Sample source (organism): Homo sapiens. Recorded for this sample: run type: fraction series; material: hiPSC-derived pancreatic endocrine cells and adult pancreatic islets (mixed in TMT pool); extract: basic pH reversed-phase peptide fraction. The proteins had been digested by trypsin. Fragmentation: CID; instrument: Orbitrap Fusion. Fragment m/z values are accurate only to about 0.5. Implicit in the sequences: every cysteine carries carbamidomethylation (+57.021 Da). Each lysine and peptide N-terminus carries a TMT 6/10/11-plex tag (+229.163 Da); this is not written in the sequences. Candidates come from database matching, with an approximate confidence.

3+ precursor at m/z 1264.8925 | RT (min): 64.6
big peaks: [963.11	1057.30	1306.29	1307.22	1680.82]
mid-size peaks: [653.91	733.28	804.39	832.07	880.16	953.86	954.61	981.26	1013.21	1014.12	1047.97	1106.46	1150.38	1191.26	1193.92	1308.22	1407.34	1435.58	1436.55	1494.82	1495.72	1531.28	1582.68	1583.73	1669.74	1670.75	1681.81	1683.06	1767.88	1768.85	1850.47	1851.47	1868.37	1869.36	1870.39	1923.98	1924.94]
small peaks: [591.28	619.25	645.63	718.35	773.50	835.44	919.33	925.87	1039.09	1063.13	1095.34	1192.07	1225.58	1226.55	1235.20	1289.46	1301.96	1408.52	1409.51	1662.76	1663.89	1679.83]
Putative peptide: SETSVAN(deam)GSQSESSVSTPSASFEPNNTCENSQSR
Reliability: 90%
Other candidates: -
Modifications: deamidation on N7; Calculated monoisotopic mass: 3791.6503 Da; Matched intensity: 64%; Bonds covered: 15 of 33; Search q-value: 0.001; Protein: UBX domain-containing protein 4 (UBXN4, Q92575); Taxon: Homo sapiens; Observed mass: 3791.656 Da
Assigned peaks: 591.28 is y5, 653.91 is y11^2+, 718.35 is y12^2+, 733.28 is b5, 804.39 is b6, 835.44 is y14^2+, 880.16 is y7, 919.33 is b7, 925.87 is b17-18^2+, 963.11 is y17^2+, 981.26 is y8, 1013.21 is y18^2+, 1057.30 is y19^2+, 1095.34 is y9, 1106.46 is y20^2+ or b21^2+, 1193.92 is y22^2+, 1289.46 is y11-17, 1306.29 is y11, 1307.22 is y11 M+1, 1435.58 is y12, 1436.55 is y12 M+1, 1582.68 is y13, 1583.73 is y13 M+1, 1662.76 is b15-18, 1669.74 is y14, 1670.75 is y14 M+1, 1680.82 is b15, 1681.81 is b15 M+1, 1767.88 is b16, 1768.85 is b16 M+1